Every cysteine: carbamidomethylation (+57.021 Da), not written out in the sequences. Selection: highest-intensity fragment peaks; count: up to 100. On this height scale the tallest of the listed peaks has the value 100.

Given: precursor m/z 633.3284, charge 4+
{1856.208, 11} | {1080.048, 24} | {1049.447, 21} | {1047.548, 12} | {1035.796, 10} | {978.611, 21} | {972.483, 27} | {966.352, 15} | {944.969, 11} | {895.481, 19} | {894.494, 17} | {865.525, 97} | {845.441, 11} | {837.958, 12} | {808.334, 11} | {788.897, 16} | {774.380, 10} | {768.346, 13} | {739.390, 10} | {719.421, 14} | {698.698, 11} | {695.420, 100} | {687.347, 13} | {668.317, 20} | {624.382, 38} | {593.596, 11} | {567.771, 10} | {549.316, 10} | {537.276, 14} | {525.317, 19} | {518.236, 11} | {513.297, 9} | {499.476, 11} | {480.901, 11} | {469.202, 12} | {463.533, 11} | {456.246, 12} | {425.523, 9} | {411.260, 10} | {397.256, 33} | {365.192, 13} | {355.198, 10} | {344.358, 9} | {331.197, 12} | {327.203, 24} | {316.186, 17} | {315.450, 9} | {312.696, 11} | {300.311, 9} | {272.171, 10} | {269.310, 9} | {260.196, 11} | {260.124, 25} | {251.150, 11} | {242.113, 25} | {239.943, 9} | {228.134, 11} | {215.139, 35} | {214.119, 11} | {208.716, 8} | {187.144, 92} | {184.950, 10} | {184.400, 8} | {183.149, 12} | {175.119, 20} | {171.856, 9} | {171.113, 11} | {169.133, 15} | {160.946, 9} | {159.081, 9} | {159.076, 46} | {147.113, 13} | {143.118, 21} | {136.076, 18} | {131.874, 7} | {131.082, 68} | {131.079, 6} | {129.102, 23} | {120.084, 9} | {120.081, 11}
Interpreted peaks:
695.420,y(6)
865.525,y(8)
187.144,int TI-CO
131.082,a(2)
159.076,b(2)
624.382,y(5)
215.139,int TI
397.256,y(3)
972.483,y(17)^2+
260.124,b(3)
242.113,b(3)-H2O
129.102,y(1)-H2O
143.118,int IG-CO
978.611,y(9)
525.317,y(4)
316.186,int TIT
147.113,y(1)
365.192,int VQH
456.246,b(5)-H2O
228.134,int VQ
312.696,y(5)^2+
260.196,y(2)
251.150,int HL
171.113,int IG
355.198,b(4)-H2O
Putative peptide: SATITIGEDKM(+15.99)EEMIGIAVQHLK - 0.50 or SATITIGEDKMEEM(+15.99)IGIAVQHLK - 0.45
The site of the modification is ambiguous.
Observed mass: 2529.284 Da

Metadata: Cleavage enzyme: trypsin. Measurements were performed with Q Exactive as the instrument.